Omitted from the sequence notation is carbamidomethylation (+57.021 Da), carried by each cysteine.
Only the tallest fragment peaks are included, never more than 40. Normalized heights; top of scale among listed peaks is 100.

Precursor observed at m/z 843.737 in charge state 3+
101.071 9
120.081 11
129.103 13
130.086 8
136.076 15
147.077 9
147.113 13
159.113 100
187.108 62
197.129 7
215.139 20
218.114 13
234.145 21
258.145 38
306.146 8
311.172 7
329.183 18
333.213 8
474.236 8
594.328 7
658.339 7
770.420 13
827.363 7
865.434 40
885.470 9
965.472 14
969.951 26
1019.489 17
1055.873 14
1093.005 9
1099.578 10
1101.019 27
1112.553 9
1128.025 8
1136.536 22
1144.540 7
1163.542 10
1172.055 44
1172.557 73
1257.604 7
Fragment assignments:
  147.113 y1+ +K
  234.145 y2+ +S
  333.213 y3+ +V
  594.328 y5+ +NF
  965.472 y8+ +NEQ
  969.951 y17++
  1019.489 y18++ +V
  1101.019 y19++ +Y
  1136.536 y20++ +A
  1172.055 y21++ +A
  187.108 b2+ +SV
  258.145 b3+ +A
  329.183 b4+ +A
  129.103 y1-H2O+
  130.086 y1-NH3+
  1128.025 y20-NH3++
  1163.542 y21-NH3++
  311.172 b4-H2O+
  474.236 b5-H2O+
  159.113 a2+
  197.129 int(VP)
  306.146 int(AAY)
  101.071 imm(Q)
  120.081 imm(F)
  136.076 imm(Y)
  1172.557 y21++ iso1
Best candidate: SVAAYVPRGSDEGQFNEQNFVSK
Match confidence: 0.99
Competing matches: none
Calculated monoisotopic mass: 2528.1932 Da; Matched intensity: 77%; Cleavages seen: 10 of 22; Neutral mass: 2528.189 Da; Order not fixed by the main ion series: S1-V2, P7-F15, N16-Q18, N19-F20

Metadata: The sample was obtained from Homo sapiens. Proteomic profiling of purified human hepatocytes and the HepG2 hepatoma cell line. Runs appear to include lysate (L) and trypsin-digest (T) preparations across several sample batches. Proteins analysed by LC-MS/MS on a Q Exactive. Experimental condition: method: Q Exactive, LC-MS/MS. Fragmented by HCD.